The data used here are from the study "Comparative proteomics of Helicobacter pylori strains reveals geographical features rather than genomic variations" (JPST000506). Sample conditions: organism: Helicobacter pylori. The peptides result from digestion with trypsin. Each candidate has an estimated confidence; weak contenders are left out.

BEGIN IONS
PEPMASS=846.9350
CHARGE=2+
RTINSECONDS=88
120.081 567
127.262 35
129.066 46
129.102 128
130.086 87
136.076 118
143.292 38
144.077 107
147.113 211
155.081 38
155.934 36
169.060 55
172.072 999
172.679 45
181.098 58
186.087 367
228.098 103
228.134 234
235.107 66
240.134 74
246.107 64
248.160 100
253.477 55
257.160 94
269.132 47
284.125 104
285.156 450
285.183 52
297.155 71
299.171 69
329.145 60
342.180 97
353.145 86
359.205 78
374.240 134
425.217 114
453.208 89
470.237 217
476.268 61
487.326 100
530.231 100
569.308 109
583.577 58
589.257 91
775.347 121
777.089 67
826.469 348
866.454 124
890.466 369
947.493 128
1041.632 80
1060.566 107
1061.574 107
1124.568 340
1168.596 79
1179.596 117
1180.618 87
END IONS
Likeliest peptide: (+57.02)-GGIGQVSFPM(+15.99)VADITK
Reliability: fair
Assignments: 120.081 imm F; 129.102 y1-H2O+; 130.086 y1-NH3+; 144.077 a2+; 147.113 y1+; 172.072 b2+; 186.087 int GQ; 228.134 int QV; 235.107 int SF; 248.160 y2+; 257.160 a3+; 285.156 b3+; 299.171 int IGQ; 342.180 b4+; 453.208 b5-NH3+; 470.237 b5+; 476.268 y4+; 530.231 int PM(+15.99)VAD; 569.308 b6+; 826.469 y8-CH4SO+; 890.466 y8+; 1060.566 y10-CH4SO+; 1061.574 y10-CH4SO+ 13C; 1124.568 y10+